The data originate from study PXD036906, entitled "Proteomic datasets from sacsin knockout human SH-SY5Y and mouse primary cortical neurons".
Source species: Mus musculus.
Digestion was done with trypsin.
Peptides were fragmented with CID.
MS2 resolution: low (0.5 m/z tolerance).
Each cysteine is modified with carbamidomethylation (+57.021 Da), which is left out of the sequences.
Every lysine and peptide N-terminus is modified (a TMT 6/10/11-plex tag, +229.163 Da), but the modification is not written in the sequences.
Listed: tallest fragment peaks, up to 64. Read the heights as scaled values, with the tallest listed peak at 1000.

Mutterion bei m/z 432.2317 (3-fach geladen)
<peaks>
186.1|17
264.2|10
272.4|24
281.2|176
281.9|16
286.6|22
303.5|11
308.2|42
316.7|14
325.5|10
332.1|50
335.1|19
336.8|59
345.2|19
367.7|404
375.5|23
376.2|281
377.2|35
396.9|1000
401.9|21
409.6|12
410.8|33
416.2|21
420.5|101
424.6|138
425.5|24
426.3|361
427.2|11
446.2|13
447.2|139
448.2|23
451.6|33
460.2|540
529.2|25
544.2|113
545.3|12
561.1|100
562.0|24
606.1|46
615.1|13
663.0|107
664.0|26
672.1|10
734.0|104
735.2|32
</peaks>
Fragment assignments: 460.2 (b7^2); 367.7 (b5^2); 426.3 (parent-H2O^3); 376.2 (y1); 281.2 (y3^2); 447.2 (y2); 424.6 (b6^2); 544.2 (y3-NH3); 663.0 (b4); 734.0 (b5); 561.1 (y3); 332.1 (b4^2); 606.1 (b3); 377.2 (y1+i); 735.2 (b5+i); 664.0 (b4+i); 562.0 (y3+i); 448.2 (y2+i); 545.3 (y3-NH3+i)
Proposed sequence: DTCGANAK
Chance of being right: 99%
Competing matches: none in contention
Modified residues: only the fixed ones; Molecular formula: C47[13C]8H93N13[15N]2O18S; Mass error: -1.6 ppm; Share of listed intensity explained: 63%; Bond coverage: 5 of 7; Source protein: Barrier-to-autointegration factor (Banf1, O54962); Stretches of unproven order: D1-C3